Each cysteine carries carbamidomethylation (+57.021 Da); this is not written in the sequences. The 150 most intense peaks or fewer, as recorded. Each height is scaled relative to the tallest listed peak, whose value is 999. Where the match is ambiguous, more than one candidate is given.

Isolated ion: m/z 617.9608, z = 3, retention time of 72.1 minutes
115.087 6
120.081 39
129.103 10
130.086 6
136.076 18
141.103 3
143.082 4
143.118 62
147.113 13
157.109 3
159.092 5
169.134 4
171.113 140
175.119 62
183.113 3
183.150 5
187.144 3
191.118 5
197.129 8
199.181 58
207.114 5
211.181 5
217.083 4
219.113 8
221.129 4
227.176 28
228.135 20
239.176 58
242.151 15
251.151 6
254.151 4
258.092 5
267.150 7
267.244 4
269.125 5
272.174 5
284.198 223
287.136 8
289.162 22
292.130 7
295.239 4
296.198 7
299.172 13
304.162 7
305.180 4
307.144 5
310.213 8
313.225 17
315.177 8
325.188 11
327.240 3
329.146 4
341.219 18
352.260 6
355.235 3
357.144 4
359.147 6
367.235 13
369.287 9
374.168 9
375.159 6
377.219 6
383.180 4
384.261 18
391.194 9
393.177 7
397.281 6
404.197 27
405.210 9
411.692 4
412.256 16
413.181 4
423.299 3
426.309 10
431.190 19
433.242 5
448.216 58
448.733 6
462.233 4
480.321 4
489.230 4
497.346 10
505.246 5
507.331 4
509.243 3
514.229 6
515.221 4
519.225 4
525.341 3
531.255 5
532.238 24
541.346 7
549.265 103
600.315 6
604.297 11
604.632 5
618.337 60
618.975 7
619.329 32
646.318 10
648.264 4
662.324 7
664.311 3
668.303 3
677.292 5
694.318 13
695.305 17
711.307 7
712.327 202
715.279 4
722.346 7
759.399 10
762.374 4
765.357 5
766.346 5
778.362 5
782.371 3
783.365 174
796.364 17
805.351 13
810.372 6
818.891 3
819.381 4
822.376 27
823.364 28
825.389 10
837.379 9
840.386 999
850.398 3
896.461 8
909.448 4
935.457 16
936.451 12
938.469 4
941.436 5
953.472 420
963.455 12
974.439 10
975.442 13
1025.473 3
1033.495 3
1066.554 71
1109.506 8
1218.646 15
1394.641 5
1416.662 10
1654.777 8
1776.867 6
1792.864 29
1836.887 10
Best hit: AAFFAEQLHDSMAGAGTK, possible, 60%; else something else, possible, 40%
Peak identities: a2 115.087, immonium F 120.081, y1-H2O 129.103, y1-NH3 130.086, b2 143.082, y1 147.113, y3 305.180, y5 433.242, y13-NH3++ 664.311, y8 722.346, b7 765.357, y9-H2O 819.381, y9 837.379, y10 974.439

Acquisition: Experimental condition: organism: Cuerna striata; material: spermatostyles (pooled from several males); extract: SDS-PAGE gel slice, in-gel tryptic digest; fraction: gel slice 3. Digestion of the proteins employed trypsin. The mass spectrometer was Orbitrap Fusion Lumos.